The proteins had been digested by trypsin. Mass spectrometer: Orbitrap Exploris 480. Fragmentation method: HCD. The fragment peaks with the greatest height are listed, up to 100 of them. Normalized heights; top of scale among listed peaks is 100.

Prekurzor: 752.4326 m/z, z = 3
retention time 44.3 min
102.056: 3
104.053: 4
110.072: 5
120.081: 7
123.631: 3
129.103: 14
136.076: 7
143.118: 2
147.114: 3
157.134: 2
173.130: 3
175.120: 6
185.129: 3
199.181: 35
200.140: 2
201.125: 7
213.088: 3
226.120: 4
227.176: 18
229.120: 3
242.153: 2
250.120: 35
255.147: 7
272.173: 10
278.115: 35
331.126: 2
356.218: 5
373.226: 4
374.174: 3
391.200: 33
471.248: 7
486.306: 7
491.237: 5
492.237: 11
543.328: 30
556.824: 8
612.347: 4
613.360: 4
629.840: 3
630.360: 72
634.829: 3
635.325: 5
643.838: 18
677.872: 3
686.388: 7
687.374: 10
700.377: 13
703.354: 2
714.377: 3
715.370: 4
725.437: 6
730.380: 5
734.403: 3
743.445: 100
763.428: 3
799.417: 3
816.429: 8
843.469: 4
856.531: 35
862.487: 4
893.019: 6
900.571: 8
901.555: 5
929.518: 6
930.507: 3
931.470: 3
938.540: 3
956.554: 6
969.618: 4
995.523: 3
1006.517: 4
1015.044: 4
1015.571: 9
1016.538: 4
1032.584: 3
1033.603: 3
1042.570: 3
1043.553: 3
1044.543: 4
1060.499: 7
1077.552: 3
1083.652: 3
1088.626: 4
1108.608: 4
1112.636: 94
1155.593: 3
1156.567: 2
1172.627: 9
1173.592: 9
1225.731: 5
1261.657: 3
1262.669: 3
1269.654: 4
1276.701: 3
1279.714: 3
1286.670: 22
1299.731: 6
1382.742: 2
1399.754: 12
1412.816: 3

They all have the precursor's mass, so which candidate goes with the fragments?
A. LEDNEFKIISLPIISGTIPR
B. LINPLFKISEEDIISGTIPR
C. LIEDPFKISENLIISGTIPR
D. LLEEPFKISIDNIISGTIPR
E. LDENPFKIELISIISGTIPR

The answer is C. Series b and y, matched ions: 9 for A, 12 for B, 23 for C, 12 for D and 10 for E.

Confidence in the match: 99%
Ion assignments:
175.120,y1
272.173,y2
486.306,y4
543.328,y5
630.360,y6
743.445,y7
856.531,y8
969.618,y9
1083.652,y10
1299.731,y12
1412.816,y13
893.019,y16²⁺
227.176,b2
356.218,b3
471.248,b4
715.370,b6
843.469,b7
956.554,b8
1172.627,b10
1286.670,b11
643.838,b11²⁺
1399.754,b12
700.377,b12²⁺
255.147,y2-NH3
612.347,y6-H2O
725.437,y7-H2O
938.540,b8-H2O
1155.593,b10-NH3
634.829,b11-H2O²⁺
635.325,b11-NH3²⁺
199.181,a2
687.374,a6
173.130,internal IS-CO
201.125,internal IS
213.088,internal DP
331.126,internal SEN
373.226,internal PFK
102.056,E immonium
120.081,F immonium
Another precursor seems to contribute: RLPVIDGDELLGIVTVSDITK (3+, m/z 751.77): y1 147.114, y7 763.428, y8 862.487, b9 995.523, b10 1108.608